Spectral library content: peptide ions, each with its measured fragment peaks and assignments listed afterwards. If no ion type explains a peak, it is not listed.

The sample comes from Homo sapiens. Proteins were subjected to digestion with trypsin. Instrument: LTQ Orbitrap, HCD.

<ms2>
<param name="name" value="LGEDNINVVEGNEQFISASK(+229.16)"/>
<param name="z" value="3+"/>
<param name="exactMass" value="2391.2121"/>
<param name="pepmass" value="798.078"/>
<mz>954.4814 937.4618 881.5280 855.4208 838.3932 756.3496 739.3278 734.4592 642.3052 625.2845 621.3760 603.3655 534.3442 529.2233 512.1966 463.3073 430.1550 415.1817 376.2756 313.1871 301.1139 283.1035 258.1081 244.0928 240.0978 230.1702 120.0807</mz>
<rel>0.039 0.037 0.139 0.123 0.086 0.048 0.061 0.284 0.077 0.061 1.000 0.049 0.315 0.112 0.067 0.559 0.061 0.034 0.257 0.040 0.069 0.049 0.050 0.042 0.044 0.117 0.182</rel>
<ann>"b9" "b9-NH3" "y6" "b8" "b8-NH3" "b7" "b7-NH3" "y5" "b6" "b6-NH3" "y4" "y4-H2O" "y3" "b5" "b5-NH3" "y2" "int EGNE" "b4" "y1" "int NVV" "int EGN" "int EGN-H2O" "int EQ" "int NE" "int EQ-H2O" "whole tag" "immonium F"</ann>
</ms2>
Match confidence: near certain, 99%

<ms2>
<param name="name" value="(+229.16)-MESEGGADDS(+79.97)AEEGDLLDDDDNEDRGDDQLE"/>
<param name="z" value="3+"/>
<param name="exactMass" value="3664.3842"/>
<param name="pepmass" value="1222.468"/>
<mz>1305.5179 1261.5195 1121.4620 1006.4346 947.4048 891.4066 832.3786 820.3726 763.3479 706.3262 577.2849 490.2520 302.0985 286.1394 261.1450 259.0921 244.0923 241.0822 230.1695 148.0598</mz>
<rel>0.123 0.484 0.437 1.000 0.210 0.898 0.263 0.673 0.283 0.742 0.136 0.516 0.186 0.125 0.397 0.122 0.253 0.270 0.254 0.319</rel>
<ann>"y11" "b11-H3PO4" "b9" "b8" "y8" "b7" "y7" "b6" "b5" "b4" "b3" "b2" "int ADD" "int GDL" "y2" "int EE" "int NE" "int EE-H2O" "whole tag" "y1"</ann>
</ms2>
Match confidence: near certain, 99%

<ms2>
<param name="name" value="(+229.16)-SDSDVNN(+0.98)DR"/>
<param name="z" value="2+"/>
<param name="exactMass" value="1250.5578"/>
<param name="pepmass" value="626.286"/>
<mz>1077.4458 962.4252 945.4029 847.3979 820.3388 733.3583 634.2872 617.7757 519.2604 432.2290 405.1729 387.1621 317.2026 290.1459 273.1186 230.1702 175.1190 158.0928</mz>
<rel>0.077 0.430 0.052 0.089 0.053 0.094 0.450 0.053 0.031 0.164 0.075 0.045 0.053 1.000 0.073 0.198 0.412 0.043</rel>
<ann>"b8" "b7" "b7-NH3" "b6" "y7" "b5" "b4" "precursor-NH3 2+" "b3" "b2" "y3" "y3-H2O" "b1" "y2" "y2-NH3" "whole tag" "y1" "y1-NH3"</ann>
</ms2>
Match confidence: near certain, 99%

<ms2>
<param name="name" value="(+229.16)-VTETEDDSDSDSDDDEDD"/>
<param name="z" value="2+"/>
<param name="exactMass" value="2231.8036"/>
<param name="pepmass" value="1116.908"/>
<mz>1423.5875 1405.5861 1308.5588 1221.5292 1203.5229 1106.5033 1019.4714 904.4442 789.4174 761.4280 660.3753 559.3279 531.3333 475.1303 433.1201 430.2855 405.1242 360.1035 346.0881 329.2384 318.0930 301.2428 300.0821 249.0714 245.0769 231.0610 230.1701 227.0658 217.0815 203.0661 185.0556 134.0446</mz>
<rel>0.358 0.109 0.200 0.800 0.169 0.263 1.000 0.707 0.651 0.172 0.533 0.792 0.140 0.241 0.312 0.308 0.160 0.347 0.170 0.611 0.259 0.240 0.235 0.216 0.377 0.458 0.343 0.115 0.135 0.464 0.201 0.247</rel>
<ann>"b11" "b11-H2O" "b10" "b9" "b9-H2O" "b8" "b7" "b6" "b5" "a5" "b4" "b3" "a3" "y4-H2O" "int DDSD" "b2" "int DSDS" "y3-H2O" "int DDD" "b1" "int DDS" "a1" "int DDS-H2O" "y2" "int ED" "y2-H2O" "whole tag" "int ED-H2O" "int ED-CO" "int DS" "int DS-H2O" "y1"</ann>
</ms2>
Match confidence: near certain, 99%

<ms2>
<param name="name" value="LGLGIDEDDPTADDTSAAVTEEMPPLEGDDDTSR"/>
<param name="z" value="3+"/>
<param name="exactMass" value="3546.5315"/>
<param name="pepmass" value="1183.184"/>
<mz>1461.6124 1332.5709 1312.5865 1201.5315 1197.5615 1126.5228 1104.4783 1007.4275 928.4257 894.3428 813.4036 765.2949 601.2701 593.2527 569.3292 552.7436 500.1989 478.2253 454.3024 437.2390 426.3069 385.1714 363.1987 360.1403 341.2183 259.0923 231.0976 230.1135 213.0872 203.1025 175.1190</mz>
<rel>0.038 0.107 0.051 1.000 0.086 0.078 0.216 0.101 0.194 0.127 0.065 0.218 0.608 0.182 0.037 0.141 0.080 0.164 0.095 0.071 0.079 0.058 0.210 0.108 0.078 0.050 0.131 0.142 0.041 0.054 0.052</rel>
<ann>"y13" "y12" "b13" "y11" "b12" "b11" "y10" "y9" "b9" "y8" "b8" "y7" "y11 2+" "y5" "b6" "y10 2+" "int PTADD" "y4" "b5" "int PPLE" "a5" "int DPTA" "y3" "int TEE" "b4" "int EE" "int TE" "int SAA" "int DP" "int TE-CO" "y1"</ann>
</ms2>
Match confidence: near certain, 99%

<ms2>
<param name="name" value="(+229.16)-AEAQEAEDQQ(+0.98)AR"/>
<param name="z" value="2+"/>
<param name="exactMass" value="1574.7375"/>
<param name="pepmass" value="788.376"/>
<mz>1330.5868 1275.5427 1201.5458 1146.5005 1075.4657 1073.4932 1058.4395 958.4665 947.4067 829.4236 818.3632 779.8649 779.3684 758.3871 730.3907 629.3452 618.2832 601.3503 601.2547 503.2567 501.2864 430.2497 402.2544 301.2071 273.2123 246.1560 230.1702 229.1293 175.1189 158.0919</mz>
<rel>0.169 0.199 0.083 0.338 0.095 0.654 0.077 0.287 0.134 0.270 0.225 0.229 0.146 0.351 0.068 0.240 0.166 0.062 0.071 1.000 0.195 0.418 0.144 0.242 0.117 0.549 0.411 0.061 0.318 0.070</rel>
<ann>"b10" "y11" "b9" "y10" "y9" "b8" "y9-NH3" "b7" "y8" "b6" "y7" "precursor-NH3 2+" "precursor-H2O 2+" "b5" "a5" "b4" "y5" "a4" "y5-NH3" "y4" "b3" "b2" "a2" "b1" "a1" "y2" "whole tag" "y2-NH3" "y1" "y1-NH3"</ann>
</ms2>
Match confidence: near certain, 98%